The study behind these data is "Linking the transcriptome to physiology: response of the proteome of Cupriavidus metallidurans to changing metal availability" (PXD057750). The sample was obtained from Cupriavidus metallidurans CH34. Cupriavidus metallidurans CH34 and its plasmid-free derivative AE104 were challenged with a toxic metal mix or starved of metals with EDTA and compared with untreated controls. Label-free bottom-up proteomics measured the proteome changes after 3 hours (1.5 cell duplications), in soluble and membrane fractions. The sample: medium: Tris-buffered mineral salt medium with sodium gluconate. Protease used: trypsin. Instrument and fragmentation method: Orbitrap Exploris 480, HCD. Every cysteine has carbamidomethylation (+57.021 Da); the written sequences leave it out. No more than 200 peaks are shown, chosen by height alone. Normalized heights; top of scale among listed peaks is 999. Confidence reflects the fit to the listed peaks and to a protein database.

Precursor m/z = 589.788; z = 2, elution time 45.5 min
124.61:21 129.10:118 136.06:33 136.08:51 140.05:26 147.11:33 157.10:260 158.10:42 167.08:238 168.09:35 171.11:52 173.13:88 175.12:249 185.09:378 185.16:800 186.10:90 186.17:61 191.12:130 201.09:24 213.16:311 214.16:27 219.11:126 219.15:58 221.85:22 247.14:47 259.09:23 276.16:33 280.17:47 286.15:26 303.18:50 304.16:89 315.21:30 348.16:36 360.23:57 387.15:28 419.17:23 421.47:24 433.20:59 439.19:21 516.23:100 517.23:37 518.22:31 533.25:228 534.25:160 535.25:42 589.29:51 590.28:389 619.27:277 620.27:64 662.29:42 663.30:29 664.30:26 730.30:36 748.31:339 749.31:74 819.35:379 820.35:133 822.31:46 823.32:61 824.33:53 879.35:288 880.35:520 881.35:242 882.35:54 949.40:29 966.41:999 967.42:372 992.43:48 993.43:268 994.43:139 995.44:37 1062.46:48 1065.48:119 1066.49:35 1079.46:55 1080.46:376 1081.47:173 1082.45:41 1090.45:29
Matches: {"IVFAEGEEER": 0.99}
Modifications: none; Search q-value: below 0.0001; Species: Cupriavidus metallidurans; Residues the ladder does not order: G6-E7
Fragment annotation: 175.12 is y1 | 185.16 is a2 | 186.17 is a2+i | 191.12 is internal FA-28 | 201.09 is internal AE | 213.16 is b2 | 214.16 is b2+i | 219.11 is internal FA | 219.15 is internal VF-28 | 247.14 is internal VF | 259.09 is internal EE | 286.15 is y2-18 | 304.16 is y2 | 348.16 is internal FAE | 360.23 is b3 | 433.20 is y3 | 533.25 is y9(2+) | 619.27 is y5 | 620.27 is y5+i | 730.30 is y6-18 | 748.31 is y6 | 749.31 is y6+i | 819.35 is y7 | 820.35 is y7+i | 966.41 is y8 | 967.42 is y8+i | 1065.48 is y9 | 1066.49 is y9+i